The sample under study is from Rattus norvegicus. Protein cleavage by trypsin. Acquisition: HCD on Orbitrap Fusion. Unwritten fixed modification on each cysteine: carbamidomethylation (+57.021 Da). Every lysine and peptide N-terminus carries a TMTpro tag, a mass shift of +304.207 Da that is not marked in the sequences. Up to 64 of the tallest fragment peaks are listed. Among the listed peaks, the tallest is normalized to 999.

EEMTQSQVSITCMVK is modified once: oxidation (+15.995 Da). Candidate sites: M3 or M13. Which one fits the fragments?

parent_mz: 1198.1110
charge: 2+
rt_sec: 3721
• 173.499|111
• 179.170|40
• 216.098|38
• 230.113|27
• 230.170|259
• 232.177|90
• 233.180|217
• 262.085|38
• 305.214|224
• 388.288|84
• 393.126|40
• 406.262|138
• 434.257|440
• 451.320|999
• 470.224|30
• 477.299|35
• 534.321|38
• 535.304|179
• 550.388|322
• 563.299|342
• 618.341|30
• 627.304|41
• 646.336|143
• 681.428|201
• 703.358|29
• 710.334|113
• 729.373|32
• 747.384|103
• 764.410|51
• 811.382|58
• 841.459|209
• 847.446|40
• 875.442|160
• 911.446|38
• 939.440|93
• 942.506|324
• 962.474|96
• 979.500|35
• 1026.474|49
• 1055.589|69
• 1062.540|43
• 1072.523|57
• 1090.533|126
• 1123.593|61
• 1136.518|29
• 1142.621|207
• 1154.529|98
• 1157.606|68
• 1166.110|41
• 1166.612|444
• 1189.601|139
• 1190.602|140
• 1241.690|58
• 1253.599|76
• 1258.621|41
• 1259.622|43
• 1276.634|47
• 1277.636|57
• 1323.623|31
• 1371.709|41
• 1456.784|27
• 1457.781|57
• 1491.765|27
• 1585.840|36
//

Take y4 at 841.459, y5 at 942.506 and y7 at 1142.621: this evidence fits M3 and not M13. Answer: M3 (EEM[Oxidation]TQSQVSITCMVK).

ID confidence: confident
Explained peaks: 451.320 y1; 550.388 y2; 681.428 y3; 841.459 y4; 942.506 y5; 1055.589 y6; 1142.621 y7; 1241.690 y8; 1456.784 y10; 434.257 b1; 563.299 b2; 710.334 b3; 811.382 b4; 939.440 b5; 1026.474 b6; 1154.529 b7; 1253.599 b8; 646.336 b3-CH4SO; 747.384 b4-CH4SO; 875.442 b5-CH4SO; 962.474 b6-CH4SO; 1090.533 b7-CH4SO; 1136.518 b7-H2O; 1276.634 b9-CH4SO; 406.262 a1; 535.304 a2; 911.446 a5; 1166.110 parent-CH4SO^2+; 1189.601 parent-NH3^2+; 216.098 QS internal; 230.113 TQ internal; 262.085 TC internal; 393.126 TCM internal; 305.214 intact tag; 1277.636 b9-CH4SO iso1